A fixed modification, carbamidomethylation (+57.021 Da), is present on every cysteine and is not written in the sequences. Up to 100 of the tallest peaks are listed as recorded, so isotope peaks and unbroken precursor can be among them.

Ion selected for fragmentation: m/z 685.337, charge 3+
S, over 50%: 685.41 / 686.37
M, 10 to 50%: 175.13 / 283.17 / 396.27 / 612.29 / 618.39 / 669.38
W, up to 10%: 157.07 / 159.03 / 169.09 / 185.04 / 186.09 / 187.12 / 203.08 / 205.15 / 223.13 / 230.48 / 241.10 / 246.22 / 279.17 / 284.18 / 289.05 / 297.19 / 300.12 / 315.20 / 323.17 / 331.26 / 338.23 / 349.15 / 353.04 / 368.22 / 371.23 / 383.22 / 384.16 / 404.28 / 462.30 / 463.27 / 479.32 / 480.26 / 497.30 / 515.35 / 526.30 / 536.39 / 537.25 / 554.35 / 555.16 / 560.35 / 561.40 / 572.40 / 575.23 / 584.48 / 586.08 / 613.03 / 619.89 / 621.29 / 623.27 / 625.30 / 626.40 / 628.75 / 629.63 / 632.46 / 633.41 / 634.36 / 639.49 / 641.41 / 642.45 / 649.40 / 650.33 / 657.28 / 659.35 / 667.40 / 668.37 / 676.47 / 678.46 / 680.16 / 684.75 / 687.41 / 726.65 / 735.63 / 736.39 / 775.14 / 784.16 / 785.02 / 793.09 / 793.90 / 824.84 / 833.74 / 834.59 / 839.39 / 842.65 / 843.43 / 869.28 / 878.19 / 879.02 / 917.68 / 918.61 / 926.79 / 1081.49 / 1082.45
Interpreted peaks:
175.13  y1+
185.04  b2-H2O+
203.08  b2+
300.12  b3+
331.26  y2+
371.23  b4+
396.27  y9+++
575.23  y4+
618.39  b12++
628.75  y10++
669.38  y11-H2O++
678.46  y11++
735.63  y12++
793.09  y13++
842.65  y14++
878.19  y15++
926.79  y16++
Top candidate: SDPAVDNVAPLRDEDERR
Confidence: confident
Other contenders: none
Modifications: none | Formula: C83H136N28O33 | Organism: Trypanosoma brucei | Neutral mass: 2052.989 Da

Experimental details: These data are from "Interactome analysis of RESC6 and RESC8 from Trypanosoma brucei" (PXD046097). Taxonomy: Trypanosoma brucei. Biotin labelling (100 µM, 20 min), mitochondrial isolation, streptavidin bead pulldown, SDS-aided on-bead precipitation and trypsin digestion; nano-LC on a 65 cm CSH C18 column, Orbitrap Fusion Lumos, DDA with HCD and ion trap MS2. Sample conditions: strain: procyclic form 29-13; material: mitochondrial extract; extract: streptavidin pulldown of biotinylated proteins; genotype: RESC6-TurboID, RESC14 RNAi. The protease used was trypsin. Spectra were acquired by HCD fragmentation; the instrument was Orbitrap Fusion Lumos. Low-resolution MS/MS; allow 0.5 m/z on fragment masses.